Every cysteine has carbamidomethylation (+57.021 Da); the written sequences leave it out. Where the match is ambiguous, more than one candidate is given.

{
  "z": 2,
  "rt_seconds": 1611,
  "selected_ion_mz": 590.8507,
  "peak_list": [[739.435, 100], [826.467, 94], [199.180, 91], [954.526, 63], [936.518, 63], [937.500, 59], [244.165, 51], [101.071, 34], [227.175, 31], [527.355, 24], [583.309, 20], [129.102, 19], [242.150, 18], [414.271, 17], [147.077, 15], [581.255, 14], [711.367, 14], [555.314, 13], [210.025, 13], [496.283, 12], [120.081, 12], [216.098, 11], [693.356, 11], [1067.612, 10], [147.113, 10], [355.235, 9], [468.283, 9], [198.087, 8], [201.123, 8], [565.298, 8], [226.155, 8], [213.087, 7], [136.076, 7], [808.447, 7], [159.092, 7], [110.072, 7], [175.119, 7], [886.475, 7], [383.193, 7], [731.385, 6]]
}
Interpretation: ILQSPDLGLPK [very strong, 99%]
Molecular formula: C54H93N13O16 | Calculated monoisotopic mass: 1179.6863 Da | Precursor mass error: +0.4 ppm | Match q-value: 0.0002 | From protein: NADbinding domain 4 domain containing protein (ACA1_115880, L8H4L6) | Taxon: Acanthamoeba castellanii | Precursor neutral mass: 1179.687 Da | Residues the ladder does not order: P5-D6, G8-L9
Ion assignments: 147.113 -> y1 | 244.165 -> y2 | 414.271 -> y4 | 527.355 -> y5 | 739.435 -> y7 | 826.467 -> y8 | 954.526 -> y9 | 1067.612 -> y10 | 227.175 -> b2 | 355.235 -> b3 | 129.102 -> y1-18 | 226.155 -> y2-18 | 936.518 -> y9-18 | 937.500 -> y9-17 | 199.180 -> a2 | 198.087 -> internal QS-18 | 213.087 -> internal PD | 216.098 -> internal QS | 242.150 -> internal LQ | 383.193 -> internal PDLG | 101.071 -> Q immonium

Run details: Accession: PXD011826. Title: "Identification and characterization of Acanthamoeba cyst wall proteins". Species of origin: Acanthamoeba castellanii str. Neff. Proteomic identification of cyst wall proteins of Acanthamoeba castellanii from purified mature cyst walls. Biological replicates were digested in solution or in gel with trypsin or chymotrypsin and analysed by LC-MS/MS to identify lectin families. Experimental condition: strain: Neff; material: purified mature cyst walls. Digested with trypsin.